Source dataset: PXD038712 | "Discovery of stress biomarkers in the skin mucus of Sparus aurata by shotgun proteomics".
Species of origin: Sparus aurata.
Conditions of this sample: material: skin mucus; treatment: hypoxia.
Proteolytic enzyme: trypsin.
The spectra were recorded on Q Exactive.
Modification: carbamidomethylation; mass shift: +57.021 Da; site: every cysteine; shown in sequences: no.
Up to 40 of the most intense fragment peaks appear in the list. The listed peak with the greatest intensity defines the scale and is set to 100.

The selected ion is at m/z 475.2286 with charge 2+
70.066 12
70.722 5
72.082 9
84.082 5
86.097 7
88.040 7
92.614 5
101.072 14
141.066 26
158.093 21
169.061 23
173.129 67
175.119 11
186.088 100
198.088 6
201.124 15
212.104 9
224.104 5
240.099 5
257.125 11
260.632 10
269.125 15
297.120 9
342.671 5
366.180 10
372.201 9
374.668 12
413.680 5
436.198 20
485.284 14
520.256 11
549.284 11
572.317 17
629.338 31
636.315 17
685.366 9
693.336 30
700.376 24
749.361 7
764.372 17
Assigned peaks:
175.12: y1 +R
436.20: y3 +NM(ox)
549.28: y4 +L
636.32: y5 +S
693.34: y6 +G
764.37: y7 +A
186.09: b2 +AN
257.13: b3 +A
372.20: y3-CH4SO
485.28: y4-CH4SO
572.32: y5-CH4SO
629.34: y6-CH4SO
700.38: y7-CH4SO
169.06: b2-NH3
240.10: b3-NH3
297.12: b4-NH3
158.09: a2
173.13: int. SL-CO
201.12: int. SL
86.10: imm(L/I)
Shortlist:
* ANAGSLNM(ox)R: firm
Molecular formula: C36H64N14O14S
Intensity explained: 71%
Bond coverage: 6 of 8
Protein's organism: Sparus aurata
Precursor neutral mass: 948.443 Da
Order not fixed by the main ion series: A1-N2, N7-M8